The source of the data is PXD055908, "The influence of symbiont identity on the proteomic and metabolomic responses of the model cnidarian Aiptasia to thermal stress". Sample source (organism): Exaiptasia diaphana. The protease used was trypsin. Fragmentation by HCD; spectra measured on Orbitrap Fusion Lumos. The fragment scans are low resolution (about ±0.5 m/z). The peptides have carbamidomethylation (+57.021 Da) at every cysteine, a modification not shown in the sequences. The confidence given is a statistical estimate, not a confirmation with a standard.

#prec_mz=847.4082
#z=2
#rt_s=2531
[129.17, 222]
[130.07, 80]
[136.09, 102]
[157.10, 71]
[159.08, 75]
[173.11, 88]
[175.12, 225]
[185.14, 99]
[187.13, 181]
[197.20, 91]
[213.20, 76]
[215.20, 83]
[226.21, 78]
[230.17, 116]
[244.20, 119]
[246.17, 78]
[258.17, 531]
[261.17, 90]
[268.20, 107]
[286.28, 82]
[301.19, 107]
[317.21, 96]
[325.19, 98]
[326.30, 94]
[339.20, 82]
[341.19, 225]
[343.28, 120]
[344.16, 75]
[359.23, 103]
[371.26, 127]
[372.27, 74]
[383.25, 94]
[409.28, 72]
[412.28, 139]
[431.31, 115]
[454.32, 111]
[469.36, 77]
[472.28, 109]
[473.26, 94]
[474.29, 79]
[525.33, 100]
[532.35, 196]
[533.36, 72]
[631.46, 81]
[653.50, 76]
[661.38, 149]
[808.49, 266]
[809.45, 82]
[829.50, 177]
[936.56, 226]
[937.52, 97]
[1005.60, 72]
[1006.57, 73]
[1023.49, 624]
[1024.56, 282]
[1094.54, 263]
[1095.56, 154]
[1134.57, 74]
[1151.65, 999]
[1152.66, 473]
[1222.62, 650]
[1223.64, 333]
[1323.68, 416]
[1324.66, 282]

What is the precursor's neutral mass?
1692.802 Da, where the mass equals 2 times (m/z − 1.00728).

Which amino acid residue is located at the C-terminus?
Residue: arginine (R).

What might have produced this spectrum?
ADALTAGASQFETNAAR - secure

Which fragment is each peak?
175.12 (y1), 246.17 (y2), 317.21 (y3), 431.31 (y4), 532.35 (y5), 661.38 (y6), 808.49 (y7), 936.56 (y8), 1023.49 (y9), 1094.54 (y10), 1151.65 (y11), 1222.62 (y12), 1323.68 (y13), 187.13 (b2), 258.17 (b3), 371.26 (b4), 472.28 (b5), 157.10 (y1-H2O), 1006.57 (y9-NH3), 454.32 (b5-H2O), 525.33 (b6-H2O), 159.08 (a2), 230.17 (a3), 343.28 (a4), 533.36 (y5 iso1), 809.45 (y7 iso1), 937.52 (y8 iso1), 1024.56 (y9 iso1), 1095.56 (y10 iso1), 1152.66 (y11 iso1), 1223.64 (y12 iso1), 1324.66 (y13 iso1)